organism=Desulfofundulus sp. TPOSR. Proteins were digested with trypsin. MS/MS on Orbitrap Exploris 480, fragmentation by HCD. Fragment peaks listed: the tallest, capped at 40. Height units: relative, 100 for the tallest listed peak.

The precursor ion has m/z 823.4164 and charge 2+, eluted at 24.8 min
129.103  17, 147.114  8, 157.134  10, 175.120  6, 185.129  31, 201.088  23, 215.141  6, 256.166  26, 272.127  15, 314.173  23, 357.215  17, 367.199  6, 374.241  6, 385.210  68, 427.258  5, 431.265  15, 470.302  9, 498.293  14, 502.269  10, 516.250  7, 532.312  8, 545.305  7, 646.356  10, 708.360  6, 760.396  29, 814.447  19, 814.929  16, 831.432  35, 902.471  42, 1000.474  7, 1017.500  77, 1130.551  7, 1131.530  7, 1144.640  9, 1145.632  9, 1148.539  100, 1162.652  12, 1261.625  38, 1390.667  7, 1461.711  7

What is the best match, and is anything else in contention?
1. LAAEIMDAANNTGGAVK - secure, 99%

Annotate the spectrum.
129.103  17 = y1-H2O, 147.114  8 = y1, 157.134  10 = a2, 175.120  6 = ?, 185.129  31 = b2, 201.088  23 = int(AE), 215.141  6 = ?, 256.166  26 = b3, 272.127  15 = int(AAE), 314.173  23 = int(AEI), 357.215  17 = y4-NH3, 367.199  6 = b4-H2O, 374.241  6 = y4, 385.210  68 = b4, 427.258  5 = ?, 431.265  15 = y5, 470.302  9 = a5, 498.293  14 = b5, 502.269  10 = ?, 516.250  7 = ?, 532.312  8 = y6, 545.305  7 = ?, 646.356  10 = y7, 708.360  6 = ?, 760.396  29 = y8, 814.447  19 = ?, 814.929  16 = ?, 831.432  35 = y9, 902.471  42 = y10, 1000.474  7 = b10, 1017.500  77 = y11, 1130.551  7 = ?, 1131.530  7 = ?, 1144.640  9 = ?, 1145.632  9 = ?, 1148.539  100 = y12, 1162.652  12 = ?, 1261.625  38 = y13, 1390.667  7 = y14, 1461.711  7 = y15

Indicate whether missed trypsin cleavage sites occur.
Zero.

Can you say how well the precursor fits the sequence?
Calculation gives m/z 823.4143, hence an error of +2.5 ppm.

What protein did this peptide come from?
Small ribosomal subunit protein uS7 (rpsG, A0A1M6LYQ8, Desulfofundulus thermosubterraneus), residues 120 to 136.